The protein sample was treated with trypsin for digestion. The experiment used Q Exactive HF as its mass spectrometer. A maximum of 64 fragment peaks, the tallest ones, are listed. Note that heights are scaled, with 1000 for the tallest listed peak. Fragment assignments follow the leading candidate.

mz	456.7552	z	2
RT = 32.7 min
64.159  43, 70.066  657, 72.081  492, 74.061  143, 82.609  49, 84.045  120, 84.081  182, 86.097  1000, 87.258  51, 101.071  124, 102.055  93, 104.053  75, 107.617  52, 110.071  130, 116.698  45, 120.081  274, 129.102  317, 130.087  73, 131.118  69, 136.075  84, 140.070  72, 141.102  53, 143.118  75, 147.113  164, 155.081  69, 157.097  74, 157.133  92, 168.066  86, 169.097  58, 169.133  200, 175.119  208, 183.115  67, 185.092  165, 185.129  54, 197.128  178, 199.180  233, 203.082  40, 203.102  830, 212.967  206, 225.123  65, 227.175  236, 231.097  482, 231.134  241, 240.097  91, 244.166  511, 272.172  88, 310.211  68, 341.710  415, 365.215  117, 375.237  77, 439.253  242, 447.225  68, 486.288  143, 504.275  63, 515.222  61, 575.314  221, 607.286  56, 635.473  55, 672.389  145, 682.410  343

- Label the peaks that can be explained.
  70.066 [imm(P)]; 72.081 [imm(V)]; 74.061 [a_1]; 84.045 [imm(E-H2O)]; 84.081 [imm(K-NH3)]; 86.097 [imm(L/I)]; 102.055 [imm(E)]; 129.102 [y_1-H2O]; 130.087 [y_1-NH3]; 147.113 [y_1]; 169.133 [int(PV-CO)]; 197.128 [int(PV)]; 203.102 [a_2]; 231.097 [b_2]; 244.166 [y_2]; 310.211 [int(PVL)]; 341.710 [y_6(2+)]; 439.253 [int(EPVL)]; 486.288 [y_4]; 682.410 [y_6]

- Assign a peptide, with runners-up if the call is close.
  TEPVLEPK
Assignment confidence: 90%

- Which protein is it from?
  Serine/arginine repetitive matrix protein 1 (SRRM1, A0A3Q1MSC8), residues 250 to 257.